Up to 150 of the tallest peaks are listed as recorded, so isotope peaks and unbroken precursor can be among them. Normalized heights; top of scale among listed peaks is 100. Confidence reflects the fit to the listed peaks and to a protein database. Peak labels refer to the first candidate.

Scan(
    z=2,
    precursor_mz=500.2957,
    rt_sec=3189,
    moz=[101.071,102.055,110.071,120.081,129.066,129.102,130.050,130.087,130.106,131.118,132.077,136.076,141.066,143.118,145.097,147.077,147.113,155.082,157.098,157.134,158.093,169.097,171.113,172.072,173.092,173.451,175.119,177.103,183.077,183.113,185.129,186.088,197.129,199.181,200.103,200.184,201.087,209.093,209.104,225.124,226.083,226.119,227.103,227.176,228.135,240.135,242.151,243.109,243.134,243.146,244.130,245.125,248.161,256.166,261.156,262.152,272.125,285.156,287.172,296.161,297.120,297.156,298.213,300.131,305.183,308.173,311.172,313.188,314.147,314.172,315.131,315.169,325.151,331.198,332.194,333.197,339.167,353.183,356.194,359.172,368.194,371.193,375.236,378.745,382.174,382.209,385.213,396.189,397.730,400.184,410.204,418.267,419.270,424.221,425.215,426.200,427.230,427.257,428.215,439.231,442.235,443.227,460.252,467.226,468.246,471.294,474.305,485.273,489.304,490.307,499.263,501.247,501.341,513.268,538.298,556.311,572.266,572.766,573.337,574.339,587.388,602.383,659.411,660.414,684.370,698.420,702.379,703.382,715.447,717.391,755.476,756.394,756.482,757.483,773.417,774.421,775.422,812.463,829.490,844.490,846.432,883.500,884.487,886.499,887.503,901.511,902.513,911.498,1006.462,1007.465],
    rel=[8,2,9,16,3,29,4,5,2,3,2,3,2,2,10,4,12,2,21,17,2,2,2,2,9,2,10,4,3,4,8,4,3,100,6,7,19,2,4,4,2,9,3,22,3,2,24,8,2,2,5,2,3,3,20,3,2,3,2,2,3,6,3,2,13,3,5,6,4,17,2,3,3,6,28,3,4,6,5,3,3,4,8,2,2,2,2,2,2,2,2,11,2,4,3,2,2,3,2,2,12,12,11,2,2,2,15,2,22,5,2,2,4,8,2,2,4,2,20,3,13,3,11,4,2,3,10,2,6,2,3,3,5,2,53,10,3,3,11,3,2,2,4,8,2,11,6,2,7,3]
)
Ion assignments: y1 +K at 147.11 | y2 +N at 261.16 | y3 +A at 332.19 | y4 +Q at 460.25 | y5 +L at 573.34 | y5^2 at 287.17 | y6 +E at 702.38 | y7 +A at 773.42 | y8 +I at 886.50 | b2 +II at 227.18 | b3 +A at 298.21 | b4 +E at 427.26 | y1-18 at 129.10 | y1-17 at 130.09 | y2-18 at 243.15 | y2-17 at 244.13 | y3-17 at 315.17 | y4-17 at 443.23 | y5-17 at 556.31 | y6-18 at 684.37 | y7-17 at 756.39 | a2 at 199.18 | int. IAE-18 at 296.16 | int. LQA at 313.19 | int. QAN at 314.15 | int. IAE at 314.17 | int. ELQ-18 at 353.18 | int. ELQ at 371.19 | int. LQAN at 427.23 | imm(Q) at 101.07 | imm(E) at 102.06 | y1-18 M+1 at 130.11 | a2 M+1 at 200.18 | y3 M+1 at 333.20 | y5 M+1 at 574.34 | y6 M+1 at 703.38 | y7 M+1 at 774.42 | y7 M+2 at 775.42 | y8 M+1 at 887.50
Call: IIAELQANK
Confidence: 0.99
Mods: none; Calculated mass: 998.5760 Da; Precursor mass error: +0.8 ppm; Matched intensity: 44%; Bond coverage: 8 of 8; Protein: ABC transporter, solute-binding protein (HMPREF0397_0121, D5RA86); Location: 84-92; Measured neutral mass: 998.577 Da; Order taken from the database: none
Likely interfering peptide: VGANGIALGTK (2+), giving b2 at 157.10 | b3 at 228.14 | y2 at 248.16 | y3 at 305.18 | y4 at 418.27 | y5 at 489.30 | y7 at 659.41 | y9 at 844.49 | y10 at 901.51

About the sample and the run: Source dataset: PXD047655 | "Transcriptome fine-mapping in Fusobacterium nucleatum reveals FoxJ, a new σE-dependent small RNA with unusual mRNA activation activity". The material is from Fusobacterium nucleatum subsp. nucleatum ATCC 23726. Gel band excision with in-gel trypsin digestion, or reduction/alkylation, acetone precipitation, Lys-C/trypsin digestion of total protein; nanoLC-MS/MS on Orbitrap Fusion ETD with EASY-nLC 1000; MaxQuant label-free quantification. Sample details: strain: ATCC 23726; material: cells; genome: NZ_CP028109.1. The proteins underwent trypsin digestion. Instrument used: Orbitrap Fusion. Fragmentation used: HCD.